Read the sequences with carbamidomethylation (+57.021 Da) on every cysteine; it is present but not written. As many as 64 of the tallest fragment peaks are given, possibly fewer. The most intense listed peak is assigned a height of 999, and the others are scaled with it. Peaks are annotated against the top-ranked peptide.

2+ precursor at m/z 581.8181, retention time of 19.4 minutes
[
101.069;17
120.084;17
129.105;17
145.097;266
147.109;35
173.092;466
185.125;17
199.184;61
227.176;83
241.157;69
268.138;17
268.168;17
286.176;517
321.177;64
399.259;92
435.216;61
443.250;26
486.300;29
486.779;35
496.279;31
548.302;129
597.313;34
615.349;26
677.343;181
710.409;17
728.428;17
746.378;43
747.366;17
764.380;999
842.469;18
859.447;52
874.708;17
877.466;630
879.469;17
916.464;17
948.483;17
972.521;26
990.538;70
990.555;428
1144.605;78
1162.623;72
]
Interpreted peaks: 764.380: y7; 877.466: y8; 286.176: b3; 173.092: b2; 990.555: y9; 145.097: a2; 677.343: y6; 548.302: y5; 399.259: b4; 227.176: internal LL; 321.177: y3; 435.216: y4; 859.447: y8-H2O; 746.378: y7-H2O; 486.779: y9-H2O²⁺; 597.313: b6-H2O; 486.300: b5; 443.250: internal LLSE; 972.521: y9-H2O; 842.469: b8; 268.168: b3-H2O; 710.409: b7-H2O; 728.428: b7; 747.366: y7-NH3
Likeliest peptide: TALLSELNSSK, firm
Intensity explained: 88%; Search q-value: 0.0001

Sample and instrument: The peptides result from digestion with trypsin. Acquisition was done on TripleTOF 6600+.